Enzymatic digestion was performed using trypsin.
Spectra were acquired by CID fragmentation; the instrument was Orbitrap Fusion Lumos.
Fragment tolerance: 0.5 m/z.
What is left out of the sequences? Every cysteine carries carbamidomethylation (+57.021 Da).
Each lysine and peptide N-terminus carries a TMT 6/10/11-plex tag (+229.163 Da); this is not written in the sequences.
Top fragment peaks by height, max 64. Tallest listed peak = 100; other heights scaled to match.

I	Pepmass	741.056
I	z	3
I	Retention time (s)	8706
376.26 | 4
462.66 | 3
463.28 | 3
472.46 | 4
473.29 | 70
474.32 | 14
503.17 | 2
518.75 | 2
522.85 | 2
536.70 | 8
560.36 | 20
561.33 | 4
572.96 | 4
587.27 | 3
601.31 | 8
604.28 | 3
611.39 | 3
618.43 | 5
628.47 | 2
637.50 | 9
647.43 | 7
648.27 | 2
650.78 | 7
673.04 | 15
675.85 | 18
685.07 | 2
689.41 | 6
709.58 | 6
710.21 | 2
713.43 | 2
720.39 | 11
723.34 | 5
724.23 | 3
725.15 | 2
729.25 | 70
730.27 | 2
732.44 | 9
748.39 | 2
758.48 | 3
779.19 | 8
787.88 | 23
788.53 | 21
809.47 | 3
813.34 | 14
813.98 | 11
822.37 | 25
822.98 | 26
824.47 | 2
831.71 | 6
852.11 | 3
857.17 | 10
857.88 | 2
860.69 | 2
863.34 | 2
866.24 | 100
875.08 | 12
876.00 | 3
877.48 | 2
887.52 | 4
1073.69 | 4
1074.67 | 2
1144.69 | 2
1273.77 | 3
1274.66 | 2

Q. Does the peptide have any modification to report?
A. No, nothing to report.

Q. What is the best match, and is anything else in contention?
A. ASLGSLEGEAEAETSSPK (99%)

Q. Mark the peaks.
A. y1 (376.26); y2 (473.29); y2 M+1 (474.32); y3 (560.36); y3 M+1 (561.33); b10++ (572.96); b11++ (637.50); y4 (647.43); y4 M+1 (648.27); b12++ (673.04); y12++ (732.44); y5 (748.39); b6 (758.48); b14++ (787.88); b15-H2O++ (822.37); b16-H2O++ (866.24); b16++ (875.08); y6 (877.48); b7 (887.52); b9 (1073.69); b9 M+1 (1074.67); b10 (1144.69); b11 (1273.77); b11 M+1 (1274.66)